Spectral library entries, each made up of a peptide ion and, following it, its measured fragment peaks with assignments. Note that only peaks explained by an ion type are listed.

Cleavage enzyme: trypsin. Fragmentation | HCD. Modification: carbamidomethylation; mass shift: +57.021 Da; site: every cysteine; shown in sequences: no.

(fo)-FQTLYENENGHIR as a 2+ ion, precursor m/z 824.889
(120.081,394) imm F
(136.076,414) imm Y
(148.076,471) a(1)
(158.092,59) y(1)-NH3
(175.119,516) y(1)
(176.070,372) b(1)
(187.144,137) int. TL-CO
(215.139,60) int. TL
(223.155,54) int. HI-CO
(244.092,60) int. EN
(251.151,69) int. HI
(276.134,234) a(2)
(286.118,215) b(2)-H2O
(288.202,132) y(2)
(293.110,73) int. YE
(304.129,911) b(2)
(308.171,59) int. GHI
(309.130,68) int. NGH
(377.181,88) a(3)
(387.166,1000) b(3)-H2O
(405.177,285) b(3)
(408.233,100) y(3)-NH3
(425.262,73) y(3)
(465.257,56) y(4)-NH3
(482.285,125) y(4)
(500.250,144) b(4)-H2O
(579.296,81) y(5)-NH3
(596.325,205) y(5)
(725.368,85) y(6)
(822.384,87) y(7)-NH3
(839.414,259) y(7)
(950.444,103) y(8)-H2O
(968.453,364) y(8)
(1114.493,103) y(9)-NH3
(1131.516,583) y(9)
(1244.598,174) y(10)
(1345.643,101) y(11)
Match probability: 90%